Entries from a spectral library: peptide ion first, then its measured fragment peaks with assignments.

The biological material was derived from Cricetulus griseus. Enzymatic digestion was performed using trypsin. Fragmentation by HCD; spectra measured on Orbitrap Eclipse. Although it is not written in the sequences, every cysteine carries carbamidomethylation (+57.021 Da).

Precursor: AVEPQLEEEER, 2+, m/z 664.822
129.102 78
130.086 54
133.043 76
143.118 365 a2
147.113 117
171.113 368 b2
175.119 61 y1
205.101 82
226.119 165 int PQ
229.101 75
233.096 78
246.182 131
261.091 65
266.125 66
300.156 71 b3
304.162 85 y2
328.169 114
329.092 70
337.151 220
339.203 48 int PQL
340.145 88
345.250 66
375.672 123
376.169 59
384.678 124
394.681 55
403.193 102
403.689 50
427.238 58
433.205 71 y3
454.223 50
457.716 61 y7-H2O²⁺
468.203 144
502.233 47
506.734 109 y8-NH3²⁺
515.247 999 y8²⁺
539.241 159
556.268 59
562.248 167 y4
573.344 365
660.376 215
667.299 234
691.290 324 y5
721.880 66
747.408 443
750.336 209
750.393 51
768.347 327
798.916 106
804.374 391 y6
827.428 68
881.377 82
899.387 124
907.439 148
915.407 50 y7-NH3
932.433 121 y7
964.460 450
1028.429 65
1029.485 955 y8
1075.492 76
1085.452 53
1093.502 287
1140.518 64 y9-H2O
1158.528 156 y9
ID confidence: secure, 99%

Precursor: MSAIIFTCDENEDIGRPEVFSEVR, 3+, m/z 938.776
157.133 27
175.119 95 y1
181.621 32
186.123 28
197.128 38
201.069 51 b2-H2O
219.079 29 b2
233.165 30
257.161 28 y2-NH3
272.106 187 b3-H2O
272.160 53 int SAI
274.187 71 y2
290.117 261 b3
328.114 25
375.206 156 a4
385.190 31 b4-H2O
385.245 62 int SAII
403.201 203 b4
470.152 35
488.230 115
488.291 29 a5
516.285 41 b5
566.367 37
588.311 26 y10²⁺
644.854 116 y11²⁺
733.868 80
811.412 48
824.412 55
856.407 41
888.429 60 y15²⁺
888.933 92 y15²⁺ iso1
927.438 53
933.453 29
944.925 46
946.445 67
962.490 50 y8
975.454 137
980.947 27
1005.488 29
1025.959 104 y17²⁺
1026.462 266
1049.555 31
1076.484 195 y18²⁺
1076.987 493 y18²⁺ iso1
1096.532 48
1097.536 86
1141.516 80
1150.019 329 y19²⁺
1150.520 999
1155.047 39
1198.058 48
1206.561 147
1207.062 690
1263.603 80
1288.698 28 y11
1289.699 34 y11 iso1
1294.567 43
1299.123 45
1311.610 64
1342.640 54
1370.674 27
1466.726 32
1620.817 59
1637.787 29
ID confidence: secure, 99%

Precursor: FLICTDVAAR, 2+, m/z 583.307
110.072 20
120.081 304 F immonium
129.102 55
130.086 18
131.118 30
133.043 19 C(cam) immonium
136.076 40
143.118 17
147.113 36
159.092 15
169.098 14
173.129 25
175.119 63 y1
183.150 25
189.124 15
199.181 59 int LI-CO
201.124 28
207.113 21
211.145 19
215.139 88
226.119 18
227.176 28 int LI
228.135 20
233.165 666 a2
240.135 19
243.134 79
246.127 25 int IC-CO
246.157 21 y2
257.096 18
258.145 16
261.160 590 b2
274.123 82 int IC
307.667 17 y6-H2O²⁺
317.194 58 y3
351.197 16
374.245 50 b3
377.113 16 int CTD
387.683 16 y7-H2O²⁺
396.688 76 y7²⁺
398.720 27
404.715 15
416.263 142 y4
444.225 21 y8-H2O²⁺
453.231 119 y8²⁺
509.773 16 y9²⁺
531.290 120 y5
564.283 35
574.302 17 precursor-H2O²⁺
620.326 15
632.338 422 y6
677.366 38
683.349 29
701.385 26
774.358 25 y7-H2O
775.349 25 y7-NH3
792.369 999 y7
808.421 43
887.445 14 y8-H2O
905.452 814 y8
923.434 105
937.446 15
976.509 14
1018.535 51 y9
1052.479 30
ID confidence: secure, 99%

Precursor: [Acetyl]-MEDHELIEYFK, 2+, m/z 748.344
129.102 417 y1-H2O
130.086 318 y1-NH3
136.076 535 Y immonium
146.063 166 a1
147.113 630 y1
174.058 184 b1
175.119 97
181.622 66
187.144 69
201.087 47
215.139 57 int EL-CO
243.134 57 int EL
245.077 94 int ED
253.093 53 int DH
267.109 66 int HE
276.171 95 y2-H2O
283.144 78
293.113 50 int EY
294.182 810 y2
303.101 70 b2
382.136 94 int EDH
457.245 459 y3
495.220 56 int DHEL
511.179 55 int EDHE
527.193 180 a4
539.783 407 y8²⁺
555.188 380 b4
568.277 62 y4-H2O
586.289 342 y4
597.297 239 y9²⁺
622.319 55
652.812 201 y10-H2O²⁺
656.235 97 a5
661.817 213 y10²⁺
662.319 217 y10²⁺ iso1
684.230 797 b5
699.372 212 y5
731.348 53
737.346 85
739.338 271 precursor-H2O²⁺
739.839 322 precursor-H2O²⁺ iso1
769.320 67 a6
779.304 59 b6-H2O
797.314 817 b6
812.456 277 y6
815.464 77
866.392 53
882.401 62 a7
892.388 53 b7-H2O
910.398 573 b7
923.486 48 y7-H2O
941.499 362 y7
998.498 53
1001.562 60
1021.432 80 b8-H2O
1039.441 999 b8
1078.557 187 y8
1174.506 73 a9
1184.495 51 b9-H2O
1193.585 141 y9
1202.503 451 b9
1322.615 97
1349.571 91 b10
1350.578 94 b10 iso1
ID confidence: secure, 99%